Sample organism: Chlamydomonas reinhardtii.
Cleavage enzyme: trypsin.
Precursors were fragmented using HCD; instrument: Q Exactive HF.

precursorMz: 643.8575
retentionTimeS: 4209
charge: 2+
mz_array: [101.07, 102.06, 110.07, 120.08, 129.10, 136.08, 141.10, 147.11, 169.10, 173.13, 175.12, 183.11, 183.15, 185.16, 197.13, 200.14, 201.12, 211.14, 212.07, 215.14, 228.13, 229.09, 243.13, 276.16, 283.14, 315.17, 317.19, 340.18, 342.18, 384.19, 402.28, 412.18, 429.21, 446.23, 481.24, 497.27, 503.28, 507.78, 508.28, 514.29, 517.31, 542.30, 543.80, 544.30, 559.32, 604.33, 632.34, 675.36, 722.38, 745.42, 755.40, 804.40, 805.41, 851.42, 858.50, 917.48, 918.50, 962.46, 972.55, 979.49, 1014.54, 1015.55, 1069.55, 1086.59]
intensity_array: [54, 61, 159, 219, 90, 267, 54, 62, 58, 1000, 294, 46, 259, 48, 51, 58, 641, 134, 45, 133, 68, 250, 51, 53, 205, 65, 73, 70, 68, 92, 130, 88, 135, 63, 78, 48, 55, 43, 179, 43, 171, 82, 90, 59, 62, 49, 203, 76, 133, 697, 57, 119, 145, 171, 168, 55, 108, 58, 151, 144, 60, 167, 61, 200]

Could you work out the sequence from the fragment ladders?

Precursor record: m/z 643.8575 | charge 2+ | neutral mass 1285.700 Da.

y ions: C-terminus first, starting mass water plus a proton (19.018):
y1 175.12: +156.10 = R
y3 402.28: +227.16 = possibly K + V (order not shown)
y4 517.31: +115.03 = D
y5 632.34: +115.03 = D
y6 745.42: +113.08 = L/I
y7 858.50: +113.08 = L/I
y8 972.55: +114.05 = N
y9 1086.59: +114.04 = N
Remainder from the last y ion to MH+: 200.12 = possibly L/I + S, or T + V (order not shown)

Here is the b series, read from the N-terminus and starting from a proton (1.007):
b2 201.12: +200.11 = possibly L/I + S, or T + V (order not shown)
b3 315.17: +114.05 = N
b4 429.21: +114.04 = N
b5 542.30: +113.09 = L/I

These steps get as far as <gap 200.11>NNLLDD<gap 227.16>R, leaving the gaps open. Mass does not tell L from I, so L stands for either.

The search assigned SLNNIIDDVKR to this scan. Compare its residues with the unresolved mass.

200.11: SL, 200.116 by calculation
227.16: VK, 227.163 by calculation
Calculated mass 1285.699 Da; observed 1285.700 Da.

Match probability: 0.99
Interpreted peaks: 173.13 -> a2; 175.12 -> y1; 183.11 -> b2-H2O; 200.14 -> int LN-CO; 201.12 -> b2; 228.13 -> int LN; 229.09 -> int NN; 315.17 -> b3; 342.18 -> int LNN; 402.28 -> y3; 412.18 -> b4-NH3; 429.21 -> b4; 517.31 -> y4; 542.30 -> b5; 543.80 -> y9 2+; 632.34 -> y5; 745.42 -> y6; 858.50 -> y7; 972.55 -> y8; 1069.55 -> y9-NH3; 1086.59 -> y9